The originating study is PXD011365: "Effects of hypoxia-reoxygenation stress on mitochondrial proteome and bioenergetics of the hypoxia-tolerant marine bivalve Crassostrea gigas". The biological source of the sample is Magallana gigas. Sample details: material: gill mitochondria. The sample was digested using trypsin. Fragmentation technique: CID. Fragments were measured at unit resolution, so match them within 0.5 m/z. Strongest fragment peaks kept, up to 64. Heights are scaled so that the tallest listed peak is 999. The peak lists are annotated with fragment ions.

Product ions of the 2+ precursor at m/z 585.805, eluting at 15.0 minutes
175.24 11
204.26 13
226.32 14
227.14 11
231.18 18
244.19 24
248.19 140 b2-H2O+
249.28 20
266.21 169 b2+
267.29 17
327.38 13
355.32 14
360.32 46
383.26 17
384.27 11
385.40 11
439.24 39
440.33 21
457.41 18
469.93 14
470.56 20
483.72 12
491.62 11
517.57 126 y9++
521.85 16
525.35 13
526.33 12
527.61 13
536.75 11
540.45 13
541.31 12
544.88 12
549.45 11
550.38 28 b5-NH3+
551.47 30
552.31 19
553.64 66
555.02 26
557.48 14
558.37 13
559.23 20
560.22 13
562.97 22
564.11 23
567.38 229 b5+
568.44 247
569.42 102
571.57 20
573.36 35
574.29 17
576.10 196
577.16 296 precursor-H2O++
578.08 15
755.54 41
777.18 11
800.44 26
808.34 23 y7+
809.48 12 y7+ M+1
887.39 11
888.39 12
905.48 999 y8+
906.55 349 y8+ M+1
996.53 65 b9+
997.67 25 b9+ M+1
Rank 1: HKPGFLSNDR, very high
Formula: C51H79N17O15
Monoisotopic mass: 1169.5942 Da
Matched intensity: 63%
Cleavages seen: 5 of 9
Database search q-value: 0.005